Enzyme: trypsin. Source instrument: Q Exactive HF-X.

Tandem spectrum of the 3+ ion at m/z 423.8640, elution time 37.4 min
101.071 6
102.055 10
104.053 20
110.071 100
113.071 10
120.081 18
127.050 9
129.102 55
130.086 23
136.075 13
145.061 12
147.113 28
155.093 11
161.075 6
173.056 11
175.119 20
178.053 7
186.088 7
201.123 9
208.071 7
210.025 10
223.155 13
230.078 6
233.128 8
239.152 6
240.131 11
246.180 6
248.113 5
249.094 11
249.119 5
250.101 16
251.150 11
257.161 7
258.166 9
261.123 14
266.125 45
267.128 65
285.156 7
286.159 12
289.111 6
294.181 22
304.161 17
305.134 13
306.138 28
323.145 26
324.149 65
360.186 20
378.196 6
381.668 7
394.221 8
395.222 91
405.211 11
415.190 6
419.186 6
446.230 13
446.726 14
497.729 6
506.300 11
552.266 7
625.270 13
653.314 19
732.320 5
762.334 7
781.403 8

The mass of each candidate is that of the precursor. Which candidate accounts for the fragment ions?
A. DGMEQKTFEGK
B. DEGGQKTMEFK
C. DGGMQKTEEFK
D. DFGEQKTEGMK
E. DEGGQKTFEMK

Candidate C: DGGMQKTEEFK. b and y ions matched: 2 for A, 2 for B, 7 for C, 1 for D and 1 for E.

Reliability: 0.99
Annotated peaks: imm. Q (101.07) | imm. E (102.06) | imm. M (104.05) | imm. F (120.08) | y_1-H2O (129.10) | y_1-NH3 (130.09) | a_2 (145.06) | y_1 (147.11) | b_2 (173.06) | b_3 (230.08) | y_2 (294.18) | y_3-H2O (405.21) | y_7-H2O²⁺ (446.23) | y_7-NH3²⁺ (446.73) | y_4 (552.27) | y_5 (653.31) | y_6 (781.40)